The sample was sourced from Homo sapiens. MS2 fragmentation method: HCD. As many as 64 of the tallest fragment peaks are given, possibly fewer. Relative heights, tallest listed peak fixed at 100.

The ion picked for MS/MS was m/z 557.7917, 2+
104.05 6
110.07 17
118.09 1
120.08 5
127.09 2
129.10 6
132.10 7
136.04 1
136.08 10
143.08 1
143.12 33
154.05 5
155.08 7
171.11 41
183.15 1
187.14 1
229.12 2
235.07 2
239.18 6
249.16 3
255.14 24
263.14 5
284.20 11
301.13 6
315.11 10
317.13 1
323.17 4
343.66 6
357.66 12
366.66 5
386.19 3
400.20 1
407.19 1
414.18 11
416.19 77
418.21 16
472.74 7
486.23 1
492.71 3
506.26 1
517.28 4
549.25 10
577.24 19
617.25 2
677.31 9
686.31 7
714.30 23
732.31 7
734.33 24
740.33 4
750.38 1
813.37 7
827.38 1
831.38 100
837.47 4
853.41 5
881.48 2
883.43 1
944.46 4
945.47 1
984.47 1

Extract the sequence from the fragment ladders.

The precursor m/z of 557.7917 at charge 2+ translates to a neutral mass of 1113.569 Da.

y fragments, read from the C-terminus, starting with one water and one proton (19.018):
y1 118.09: +99.07 = V
y2 255.14: +137.05 = H
y3 418.21: +163.07 = Y
y4 517.28: +99.07 = V
y5 677.31: +160.03 = C(+57.02)
y6 734.33: +57.02 = G
y7 831.38: +97.05 = P
y8 944.46: +113.08 = L/I
MH+ - last y ion: 170.12 = tentatively A + V, or G + L/I, order unknown

b series, N-terminal residue first, counted from a proton (1.007):
b2 171.11: +170.10 = tentatively A + V, or G + L/I, order unknown
b3 284.20: +113.09 = L/I

Sequence with mass gaps: [170.10 Da]LPGC(cam)VYHV. Each L may be isoleucine.

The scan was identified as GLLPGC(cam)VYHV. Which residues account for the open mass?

- GL: calculated 170.106, observed 170.10
Its calculated mass is 1113.564 Da, and the precursor gives 1113.569.

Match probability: 0.99
Assigned peaks:
m/z 831.38: y7+
m/z 416.19: y7++
m/z 171.11: b2+
m/z 143.12: a2+
m/z 734.33: y6+
m/z 255.14: y2+
m/z 714.30: int PGC(cam)VYH
m/z 577.24: int PGC(cam)VY
m/z 110.07: imm. H
m/z 418.21: y3+
m/z 284.20: b3+
m/z 414.18: int PGC(cam)V
m/z 136.08: imm. Y
m/z 315.11: int PGC(cam)
m/z 677.31: y5+
m/z 472.74: y8++
m/z 155.08: int PG
m/z 301.13: int YH
m/z 517.28: y4+
m/z 944.46: y8+
m/z 127.09: int PG-CO
m/z 118.09: y1+
m/z 317.13: int GC(cam)V
m/z 400.20: y3-H2O+